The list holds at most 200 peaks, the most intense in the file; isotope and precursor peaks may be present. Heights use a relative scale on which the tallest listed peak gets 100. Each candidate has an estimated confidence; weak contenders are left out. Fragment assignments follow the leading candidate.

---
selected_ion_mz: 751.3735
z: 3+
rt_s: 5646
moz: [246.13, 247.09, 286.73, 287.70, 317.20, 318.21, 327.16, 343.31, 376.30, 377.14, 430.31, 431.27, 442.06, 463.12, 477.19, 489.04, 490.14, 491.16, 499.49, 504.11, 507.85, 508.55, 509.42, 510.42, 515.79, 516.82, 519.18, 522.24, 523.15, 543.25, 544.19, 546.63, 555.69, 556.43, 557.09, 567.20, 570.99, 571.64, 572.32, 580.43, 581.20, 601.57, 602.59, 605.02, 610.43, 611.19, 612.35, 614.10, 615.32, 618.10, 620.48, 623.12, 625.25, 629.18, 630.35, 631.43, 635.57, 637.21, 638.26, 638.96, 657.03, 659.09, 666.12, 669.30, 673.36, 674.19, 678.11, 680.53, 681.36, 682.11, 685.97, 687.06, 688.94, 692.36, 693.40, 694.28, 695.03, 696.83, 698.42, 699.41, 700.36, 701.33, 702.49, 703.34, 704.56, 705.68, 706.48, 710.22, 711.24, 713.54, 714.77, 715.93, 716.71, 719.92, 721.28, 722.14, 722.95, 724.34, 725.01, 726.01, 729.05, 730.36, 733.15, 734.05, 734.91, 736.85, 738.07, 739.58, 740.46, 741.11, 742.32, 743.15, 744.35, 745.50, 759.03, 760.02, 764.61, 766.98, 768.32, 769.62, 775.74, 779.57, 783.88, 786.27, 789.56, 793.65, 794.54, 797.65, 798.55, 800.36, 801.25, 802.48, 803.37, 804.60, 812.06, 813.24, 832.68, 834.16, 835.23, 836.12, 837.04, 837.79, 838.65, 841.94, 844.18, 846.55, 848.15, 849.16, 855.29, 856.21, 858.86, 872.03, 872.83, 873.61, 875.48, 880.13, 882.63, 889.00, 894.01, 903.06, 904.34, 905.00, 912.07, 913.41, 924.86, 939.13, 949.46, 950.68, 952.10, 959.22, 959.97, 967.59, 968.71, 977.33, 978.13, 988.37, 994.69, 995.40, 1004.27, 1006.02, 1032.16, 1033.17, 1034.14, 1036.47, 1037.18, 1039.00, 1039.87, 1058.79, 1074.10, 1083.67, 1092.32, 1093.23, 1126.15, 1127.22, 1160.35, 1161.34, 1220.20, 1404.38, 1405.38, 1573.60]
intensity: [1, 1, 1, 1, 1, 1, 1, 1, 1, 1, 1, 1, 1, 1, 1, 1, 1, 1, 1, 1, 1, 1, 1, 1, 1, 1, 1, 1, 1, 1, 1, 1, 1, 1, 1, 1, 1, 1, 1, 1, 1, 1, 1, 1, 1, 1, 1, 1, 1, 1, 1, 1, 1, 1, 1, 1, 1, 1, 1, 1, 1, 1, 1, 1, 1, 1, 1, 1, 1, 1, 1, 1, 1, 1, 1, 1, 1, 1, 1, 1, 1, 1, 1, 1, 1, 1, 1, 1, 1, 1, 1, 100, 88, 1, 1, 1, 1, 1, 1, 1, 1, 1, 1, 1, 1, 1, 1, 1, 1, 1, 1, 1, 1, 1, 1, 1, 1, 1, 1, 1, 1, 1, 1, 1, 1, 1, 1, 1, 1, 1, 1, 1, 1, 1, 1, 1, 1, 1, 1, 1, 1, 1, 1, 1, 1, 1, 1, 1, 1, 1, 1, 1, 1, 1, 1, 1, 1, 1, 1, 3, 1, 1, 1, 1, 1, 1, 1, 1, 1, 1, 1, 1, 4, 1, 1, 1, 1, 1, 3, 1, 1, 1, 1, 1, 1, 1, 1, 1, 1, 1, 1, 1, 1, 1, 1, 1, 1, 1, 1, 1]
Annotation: [(968.71, "b15++"), (1004.27, "b16++ +A"), (903.06, "b14-H2O++")]
Match: [+229.1629]-IFDNDPTQDEMSSLLAAR
Estimated confidence: 60%
Other possibilities: none close
Precursor neutral mass: 2251.099 Da

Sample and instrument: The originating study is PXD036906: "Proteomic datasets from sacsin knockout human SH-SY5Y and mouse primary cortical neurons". Origin (species): Mus musculus. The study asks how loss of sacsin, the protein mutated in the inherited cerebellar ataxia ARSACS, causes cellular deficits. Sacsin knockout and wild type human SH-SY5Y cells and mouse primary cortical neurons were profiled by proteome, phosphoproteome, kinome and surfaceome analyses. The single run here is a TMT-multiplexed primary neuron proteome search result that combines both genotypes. The peptides result from digestion with trypsin. The experiment used CID for fragmentation. The fragment scans are low resolution (about ±0.5 m/z).